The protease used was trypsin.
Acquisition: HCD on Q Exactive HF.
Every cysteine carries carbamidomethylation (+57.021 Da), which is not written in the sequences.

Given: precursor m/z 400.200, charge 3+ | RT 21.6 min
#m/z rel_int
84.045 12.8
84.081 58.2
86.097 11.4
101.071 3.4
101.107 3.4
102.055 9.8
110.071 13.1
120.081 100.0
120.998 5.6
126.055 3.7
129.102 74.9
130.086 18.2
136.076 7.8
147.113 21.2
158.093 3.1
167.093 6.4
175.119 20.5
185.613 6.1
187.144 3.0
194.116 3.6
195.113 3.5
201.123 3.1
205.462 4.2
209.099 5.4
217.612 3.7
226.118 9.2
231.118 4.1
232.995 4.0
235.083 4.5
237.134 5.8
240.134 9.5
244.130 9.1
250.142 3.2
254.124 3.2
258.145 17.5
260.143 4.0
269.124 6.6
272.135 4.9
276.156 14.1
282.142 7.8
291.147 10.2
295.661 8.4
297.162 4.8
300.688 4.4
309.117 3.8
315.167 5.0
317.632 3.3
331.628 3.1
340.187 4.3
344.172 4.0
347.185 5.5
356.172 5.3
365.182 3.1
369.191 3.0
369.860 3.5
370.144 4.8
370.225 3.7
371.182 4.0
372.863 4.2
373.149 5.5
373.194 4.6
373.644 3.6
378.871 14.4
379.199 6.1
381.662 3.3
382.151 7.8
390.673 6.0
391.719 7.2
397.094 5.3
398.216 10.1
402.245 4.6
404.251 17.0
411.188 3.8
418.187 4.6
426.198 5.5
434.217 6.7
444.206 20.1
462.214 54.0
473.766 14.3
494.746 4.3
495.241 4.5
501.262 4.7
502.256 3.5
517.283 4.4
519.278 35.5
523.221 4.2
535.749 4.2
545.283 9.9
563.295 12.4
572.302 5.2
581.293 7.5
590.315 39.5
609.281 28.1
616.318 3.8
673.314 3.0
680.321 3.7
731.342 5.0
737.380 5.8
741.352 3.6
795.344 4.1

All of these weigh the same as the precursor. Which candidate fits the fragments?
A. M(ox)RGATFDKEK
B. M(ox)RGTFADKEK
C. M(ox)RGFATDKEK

M(ox)RGTFADKEK, listed as B. Number of matched b and y ions: 7 for A, 13 for B and 7 for C.

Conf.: 99%
Ions assigned:
  84.045 immonium E-H2O
  84.081 immonium K-NH3
  101.107 immonium K
  102.055 immonium E
  120.081 immonium F
  129.102 y1-H2O
  130.086 y1-NH3
  147.113 y1
  194.116 y3-NH3 2+
  244.130 internal DK
  258.145 y2-H2O
  260.143 y4 2+
  276.156 y2
  295.661 y5 2+
  315.167 internal ADK
  369.191 y6 2+
  378.871 precursor-CH4SO 3+
  398.216 b4-CH4SO
  404.251 y3
  434.217 a4
  444.206 b4-H2O
  462.214 b4
  501.262 y4-H2O
  502.256 y4-NH3
  519.278 y4
  545.283 b5-CH4SO
  572.302 y5-H2O
  590.315 y5
  609.281 b5
  616.318 b6-CH4SO
  680.321 b6
  737.380 y6
  795.344 b7